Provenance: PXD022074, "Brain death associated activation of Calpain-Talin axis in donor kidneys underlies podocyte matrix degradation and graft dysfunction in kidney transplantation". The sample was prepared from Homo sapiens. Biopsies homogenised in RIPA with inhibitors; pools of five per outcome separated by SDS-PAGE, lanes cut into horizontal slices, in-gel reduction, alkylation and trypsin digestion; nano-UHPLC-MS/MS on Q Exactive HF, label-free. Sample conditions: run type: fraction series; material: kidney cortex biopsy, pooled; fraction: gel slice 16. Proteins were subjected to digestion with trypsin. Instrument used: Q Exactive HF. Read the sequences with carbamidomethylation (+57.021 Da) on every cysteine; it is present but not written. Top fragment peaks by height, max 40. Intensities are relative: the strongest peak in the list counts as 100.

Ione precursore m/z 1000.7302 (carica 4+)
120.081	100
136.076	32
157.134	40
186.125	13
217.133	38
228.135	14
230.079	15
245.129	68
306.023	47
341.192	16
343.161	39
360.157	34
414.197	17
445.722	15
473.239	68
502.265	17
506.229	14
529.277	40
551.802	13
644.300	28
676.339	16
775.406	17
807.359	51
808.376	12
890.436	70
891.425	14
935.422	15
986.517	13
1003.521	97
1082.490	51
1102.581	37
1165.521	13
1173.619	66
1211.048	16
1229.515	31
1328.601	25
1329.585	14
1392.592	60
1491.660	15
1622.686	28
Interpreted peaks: y3 +HGK 341.192, y5 +ST 529.277, y6 +D 644.300, y7 +Y 807.359, y8 +Q 935.422, y9 +F 1082.490, y10 +M(ox) 1229.515, y11 +Y 1392.592, y12 +V 1491.660, y13 +M 1622.686, b7 676.339, b8 +V 775.406, b9 +D 890.436, b9(2+) 445.722, b10 +I 1003.521, b10(2+) 502.265, b11 +V 1102.581, b11(2+) 551.802, b12 +A 1173.619, y2-H2O 186.125, y10-CH4SO 1165.521, internal PF-CO 217.133, internal IN 228.135, internal ND 230.079, internal PF 245.129, internal IND 343.161, internal DPF 360.157, internal AIND 414.197, internal DPFI 473.239, imm(F) 120.081, imm(Y) 136.076
Plausible peptides: {"AAFNSGKVDIVAINDPFIDLNYMVYM(ox)FQYDSTHGK": "90%"}
PTMs: oxidation on M26
Chemical formula: C182H267N43O55S2
Calculated monoisotopic mass: 3998.8859 Da
Share of listed intensity explained: 85%
Backbone bonds with an ion: 16 of 34
Protein's organism: Homo sapiens
Observed mass: 3998.892 Da
Order not shown by the fragments: A1-K7, I13-Y22, S31-T32, H33-K35